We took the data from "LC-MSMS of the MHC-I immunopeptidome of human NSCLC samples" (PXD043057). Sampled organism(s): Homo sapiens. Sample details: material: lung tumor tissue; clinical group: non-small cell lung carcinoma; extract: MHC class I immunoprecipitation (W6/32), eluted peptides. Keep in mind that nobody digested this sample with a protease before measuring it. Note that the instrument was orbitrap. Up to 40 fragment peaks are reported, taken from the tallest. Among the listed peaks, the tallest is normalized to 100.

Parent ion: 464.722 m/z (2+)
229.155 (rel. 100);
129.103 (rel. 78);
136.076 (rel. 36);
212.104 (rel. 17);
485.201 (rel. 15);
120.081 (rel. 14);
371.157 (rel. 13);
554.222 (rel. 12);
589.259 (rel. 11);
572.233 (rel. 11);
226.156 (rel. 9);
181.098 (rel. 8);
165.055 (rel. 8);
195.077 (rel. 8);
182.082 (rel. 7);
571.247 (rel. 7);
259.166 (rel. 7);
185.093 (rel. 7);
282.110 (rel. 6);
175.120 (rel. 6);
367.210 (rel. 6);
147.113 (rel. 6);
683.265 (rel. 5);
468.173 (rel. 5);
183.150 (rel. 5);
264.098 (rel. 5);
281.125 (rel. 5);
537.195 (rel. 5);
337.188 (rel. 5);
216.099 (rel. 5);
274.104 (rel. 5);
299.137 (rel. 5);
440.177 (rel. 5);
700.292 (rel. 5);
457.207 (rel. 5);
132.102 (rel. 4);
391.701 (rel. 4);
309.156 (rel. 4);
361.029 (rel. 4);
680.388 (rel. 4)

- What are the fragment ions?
  132.10 -> y1 +L, 229.16 -> y2 +P, 212.10 -> b2 +NP, 299.14 -> b3 +S, 485.20 -> b5 +GE, 572.23 -> b6 +S, 700.29 -> b7 +Q, 195.08 -> b2-NH3, 281.13 -> b3-H2O, 282.11 -> b3-NH3, 468.17 -> b5-NH3, 554.22 -> b6-H2O, 683.27 -> b7-NH3, 457.21 -> a5, 185.09 -> PS internal, 216.10 -> SQ internal, 274.10 -> SGE internal, 371.16 -> PSGE internal

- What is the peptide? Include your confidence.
  1) NPSGESQPL, probability 99%

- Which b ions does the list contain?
  b2, b3, b5, b6 and b7.